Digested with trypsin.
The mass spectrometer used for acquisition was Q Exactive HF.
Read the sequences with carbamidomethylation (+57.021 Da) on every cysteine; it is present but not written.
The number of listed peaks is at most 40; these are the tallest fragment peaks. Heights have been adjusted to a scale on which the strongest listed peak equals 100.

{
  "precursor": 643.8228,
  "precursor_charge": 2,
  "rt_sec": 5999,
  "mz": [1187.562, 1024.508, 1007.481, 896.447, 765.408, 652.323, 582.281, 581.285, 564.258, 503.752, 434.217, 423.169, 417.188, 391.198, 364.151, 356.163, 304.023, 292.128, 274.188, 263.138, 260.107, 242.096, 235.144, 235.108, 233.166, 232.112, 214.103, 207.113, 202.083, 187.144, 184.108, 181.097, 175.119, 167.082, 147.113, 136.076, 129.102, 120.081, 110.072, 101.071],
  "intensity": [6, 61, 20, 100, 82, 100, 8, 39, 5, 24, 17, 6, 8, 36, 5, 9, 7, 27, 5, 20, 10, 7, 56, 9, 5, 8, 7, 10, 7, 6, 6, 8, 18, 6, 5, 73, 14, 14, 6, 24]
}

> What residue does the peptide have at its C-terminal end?
R, arginine.

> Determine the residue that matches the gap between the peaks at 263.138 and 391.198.
Spacing 128.060 -> glutamine (Q), residue mass 128.059.

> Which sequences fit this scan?
VYQMIAFCVR [99%]

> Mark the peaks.
101.071	imm. Q
120.081	imm. F
136.076	imm. Y
175.119	y1
232.112	internal QM-CO
235.144	a2
260.107	internal QM
263.138	b2
274.188	y2
292.128	internal YQ
391.198	b3
417.188	y3-NH3
423.169	internal YQM
434.217	y3
564.258	y4-NH3
581.285	y4
652.323	y5
765.408	y6
896.447	y7
1007.481	y8-NH3
1024.508	y8
1187.562	y9

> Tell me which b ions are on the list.
b2 and b3.

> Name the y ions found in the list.
y1, y2, y3, y4, y5, y6, y7, y8 and y9.

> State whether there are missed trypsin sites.
Count: 0.